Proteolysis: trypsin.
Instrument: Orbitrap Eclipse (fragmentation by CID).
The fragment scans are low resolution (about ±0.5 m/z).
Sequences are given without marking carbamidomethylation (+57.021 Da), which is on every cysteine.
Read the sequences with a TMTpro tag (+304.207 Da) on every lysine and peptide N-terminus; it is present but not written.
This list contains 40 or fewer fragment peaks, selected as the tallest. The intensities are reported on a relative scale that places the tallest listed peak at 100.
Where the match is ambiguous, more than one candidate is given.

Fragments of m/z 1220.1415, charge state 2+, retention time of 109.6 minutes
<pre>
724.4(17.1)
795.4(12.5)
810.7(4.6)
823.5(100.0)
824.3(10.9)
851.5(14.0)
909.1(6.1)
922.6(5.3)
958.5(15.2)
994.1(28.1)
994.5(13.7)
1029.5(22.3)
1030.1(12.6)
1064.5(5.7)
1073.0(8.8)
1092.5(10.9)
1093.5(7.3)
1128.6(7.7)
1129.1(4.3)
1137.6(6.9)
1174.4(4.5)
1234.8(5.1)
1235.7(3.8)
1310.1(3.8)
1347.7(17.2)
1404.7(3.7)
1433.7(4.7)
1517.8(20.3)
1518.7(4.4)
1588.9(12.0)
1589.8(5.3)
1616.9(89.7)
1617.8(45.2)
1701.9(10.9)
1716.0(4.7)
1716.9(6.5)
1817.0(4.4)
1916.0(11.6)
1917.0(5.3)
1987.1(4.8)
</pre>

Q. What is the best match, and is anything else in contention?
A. QAGYVPGEQIGLALDVAASEF - very strong

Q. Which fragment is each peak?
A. 724.4 -> b4+, 795.4 -> a5+, 823.5 -> b5+, 824.3 -> b5+ iso1, 851.5 -> y8+, 922.6 -> y9+, 1092.5 -> y11+, 1093.5 -> y11+ iso1, 1234.8 -> b9+, 1235.7 -> b9+ iso1, 1347.7 -> b10+, 1404.7 -> b11+, 1517.8 -> b12+, 1518.7 -> b12+ iso1, 1588.9 -> b13+, 1589.8 -> b13+ iso1, 1616.9 -> y16+, 1617.8 -> y16+ iso1, 1701.9 -> b14+, 1716.0 -> y17+, 1817.0 -> b15+, 1916.0 -> b16+, 1917.0 -> b16+ iso1, 1987.1 -> b17+

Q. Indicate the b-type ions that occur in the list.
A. b4, b5, b9, b10, b11, b12, b13, b14, b15, b16 and b17.

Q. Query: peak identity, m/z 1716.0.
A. m/z 1716.0, ion y17+, the last 17 residues (VPGEQIGLALDVAASEF), charge 1+.

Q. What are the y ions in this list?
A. y8, y9, y11, y16 and y17.